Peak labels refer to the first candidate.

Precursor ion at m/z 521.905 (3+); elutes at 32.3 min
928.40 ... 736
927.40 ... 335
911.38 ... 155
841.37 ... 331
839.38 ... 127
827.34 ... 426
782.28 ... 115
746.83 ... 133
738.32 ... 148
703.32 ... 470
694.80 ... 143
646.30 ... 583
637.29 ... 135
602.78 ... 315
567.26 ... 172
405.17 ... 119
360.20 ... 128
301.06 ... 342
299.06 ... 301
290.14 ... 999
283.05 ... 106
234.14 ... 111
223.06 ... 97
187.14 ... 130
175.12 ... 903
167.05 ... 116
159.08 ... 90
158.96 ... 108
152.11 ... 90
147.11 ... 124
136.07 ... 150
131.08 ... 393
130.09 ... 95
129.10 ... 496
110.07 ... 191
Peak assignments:
y1	175.12
y2	290.14
y3	405.17
y9²⁺	567.26
y10²⁺	602.78
y11²⁺	646.30
y12²⁺	703.32
y13²⁺	746.83
b2	159.08
y11-H2O²⁺	637.29
y12-NH3²⁺	694.80
y13-NH3²⁺	738.32
a2	131.08
Top candidate: ASNSASREDQLDDR 0.99
Chemical formula: C59H98N22O28
Theoretical neutral mass: 1562.6921 Da
Intensity explained: 49%
Bonds covered: 8 of 13
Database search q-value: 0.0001
Protein's organism: Saccharomyces cerevisiae
Observed mass: 1562.693 Da
Residues whose order the peaks leave open: S6-L11

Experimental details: The biological material was derived from Saccharomyces cerevisiae. Sample conditions: material: whole cell lysate, affinity pulldown eluate; medium: YPD; time: mid-exponential phase. The digesting enzyme was trypsin. MS/MS acquired on Q Exactive.